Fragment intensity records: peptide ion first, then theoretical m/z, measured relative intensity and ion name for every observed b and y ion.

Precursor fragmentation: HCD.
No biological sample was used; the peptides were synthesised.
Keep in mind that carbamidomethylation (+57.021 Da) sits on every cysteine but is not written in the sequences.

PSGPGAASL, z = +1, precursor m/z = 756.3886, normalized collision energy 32
185.092:0.060 b2
219.134:0.070 y2
242.114:0.180 b3
290.171:0.030 y3
339.166:0.080 b4
361.208:0.030 y4
396.188:0.310 b5
418.230:0.020 y5
467.225:0.930 b6
515.282:1.000 y6
538.262:0.850 b7
572.304:0.700 y7
625.294:0.290 b8
659.336:0.150 y8

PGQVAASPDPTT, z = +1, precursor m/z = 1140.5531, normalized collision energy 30
155.081:0.020 b2
221.113:0.020 y2
283.140:1.000 b3
318.166:0.700 y3
382.208:0.590 b4
433.193:0.070 y4
453.246:0.520 b5
524.283:0.460 b6
530.246:0.570 y5
611.315:0.740 b7
617.278:0.490 y6
688.315:0.090 y7
708.367:0.070 b8
759.352:0.110 y8
823.394:0.630 b9
858.420:0.060 y9
1021.495:0.080 b11

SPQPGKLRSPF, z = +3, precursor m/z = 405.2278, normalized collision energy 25
166.086:0.023 y1
185.092:0.091 b2
263.139:0.034 y2
313.151:0.034 b3
374.229:0.023 y6(2+)
402.740:0.045 y7(2+)
432.756:0.023 b8(2+)
451.266:1.000 y8(2+)
476.272:0.011 b9(2+)
515.296:0.102 y9(2+)
563.822:0.318 y10(2+)
619.356:0.114 y5
747.451:0.023 y6
804.473:0.045 y7
901.525:0.171 y8

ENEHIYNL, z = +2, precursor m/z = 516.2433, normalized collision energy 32
132.102:0.581 y1
244.093:0.068 b2
246.145:0.243 y2
373.135:0.041 b3
510.194:1.000 b4
623.278:0.905 b5
786.342:0.446 b6
900.385:0.216 b7

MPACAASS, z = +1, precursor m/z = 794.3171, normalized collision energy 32
229.101:0.491 b2
300.138:0.825 b3
460.168:1.000 b4
531.205:0.790 b5
602.242:0.631 b6
663.277:0.614 y7
689.275:0.421 b7

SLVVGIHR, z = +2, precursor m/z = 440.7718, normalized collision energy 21
175.119:0.090 y1
201.123:0.980 b2
241.645:0.020 y4(2+)
291.180:0.140 y5(2+)
300.192:0.770 b3
312.178:0.100 y2
340.714:0.880 y6(2+)
397.256:0.070 y7(2+)
399.260:0.120 b4
425.262:0.100 y3
456.282:0.040 b5
482.283:0.940 y4
569.366:0.020 b6
581.352:1.000 y5
680.420:0.620 y6
706.425:0.030 b7